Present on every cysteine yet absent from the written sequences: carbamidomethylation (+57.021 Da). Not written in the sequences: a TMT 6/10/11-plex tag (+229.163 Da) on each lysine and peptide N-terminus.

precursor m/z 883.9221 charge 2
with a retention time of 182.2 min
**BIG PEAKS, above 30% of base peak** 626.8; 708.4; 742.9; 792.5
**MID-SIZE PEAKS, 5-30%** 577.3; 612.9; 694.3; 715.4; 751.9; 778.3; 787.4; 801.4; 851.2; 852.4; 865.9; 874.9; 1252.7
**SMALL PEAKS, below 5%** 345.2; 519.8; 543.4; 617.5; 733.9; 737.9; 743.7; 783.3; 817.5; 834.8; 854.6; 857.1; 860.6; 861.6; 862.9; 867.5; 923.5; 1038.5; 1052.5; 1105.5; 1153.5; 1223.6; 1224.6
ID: DVVGDHADDVYSVF
Estimated confidence: 99%
Monoisotopic mass: 1765.8362 Da
Precursor error: -3.7 ppm
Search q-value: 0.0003
Neutral mass: 1765.830 Da
Cleavage: one end was not made by the enzyme
Residues the ladder does not order: G4-D5, V13-F14
Peak assignments:
m/z 1052.5: y9
m/z 1224.6: y11 +GD
m/z 612.9: y11 2+
m/z 345.2: b1 +D
m/z 543.4: b3 +VV
m/z 715.4: b5 +GD
m/z 852.4: b6 +H
m/z 923.5: b7 +A
m/z 1038.5: b8 +D
m/z 519.8: b8 2+
m/z 1153.5: b9 +D
m/z 577.3: b9 2+
m/z 1252.7: b10 +V
m/z 626.8: b10 2+
m/z 708.4: b11 2+ +Y
m/z 751.9: b12 2+ +S
m/z 742.9: b12-H2O 2+
m/z 792.5: b13-H2O 2+
m/z 874.9: p-H2O 2+

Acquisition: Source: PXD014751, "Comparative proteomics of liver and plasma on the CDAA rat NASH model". In terms of species, the sample is from Rattus norvegicus. Sample details: strain: Han Wistar (RjHan:WI); time: 12 weeks on diet; diet: CDAA and CSAA animals mixed in one TMT plex. Cleaved with trypsin. Data were collected with CID fragmentation on Orbitrap Fusion Lumos. Fragments were measured at unit resolution, so match them within 0.5 m/z.